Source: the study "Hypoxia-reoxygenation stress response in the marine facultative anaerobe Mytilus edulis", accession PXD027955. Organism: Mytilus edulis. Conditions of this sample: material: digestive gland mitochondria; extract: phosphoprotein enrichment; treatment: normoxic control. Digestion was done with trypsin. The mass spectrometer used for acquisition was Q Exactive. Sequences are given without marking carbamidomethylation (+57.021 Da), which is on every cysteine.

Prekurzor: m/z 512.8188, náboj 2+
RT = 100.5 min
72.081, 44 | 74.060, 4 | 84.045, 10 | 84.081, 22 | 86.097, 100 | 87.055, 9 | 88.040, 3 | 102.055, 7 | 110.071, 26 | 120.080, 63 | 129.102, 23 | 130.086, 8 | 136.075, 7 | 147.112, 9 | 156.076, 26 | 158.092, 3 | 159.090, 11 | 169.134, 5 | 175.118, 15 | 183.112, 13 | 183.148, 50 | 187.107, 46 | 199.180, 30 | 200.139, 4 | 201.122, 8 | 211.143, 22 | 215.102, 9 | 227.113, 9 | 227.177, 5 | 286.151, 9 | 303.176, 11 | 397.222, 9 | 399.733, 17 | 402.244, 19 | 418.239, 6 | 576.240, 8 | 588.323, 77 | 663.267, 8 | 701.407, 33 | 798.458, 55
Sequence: LLPLWVGAR
Conf.: high
Other possibilities: none in contention
Modified residues: none; Molecular formula: C50H81N13O10; Calculated mass: 1023.6229 Da; Mass error: +0.1 ppm; Intensity explained: 60%; Bond coverage: 6 of 8; Protein's organism: Mytilus edulis; Observed mass: 1023.623 Da
Marked peaks: 72.081 -> imm. V, 86.097 -> imm. L/I, 158.092 -> y1-17, 159.090 -> imm. W, 175.118 -> y1, 183.148 -> internal-LP-28, 199.180 -> a2, 211.143 -> internal-LP, 227.177 -> b2, 286.151 -> y3-17, 303.176 -> y3, 397.222 -> internal-PLW, 399.733 -> y7^2, 402.244 -> y4, 588.323 -> y5, 701.407 -> y6, 798.458 -> y7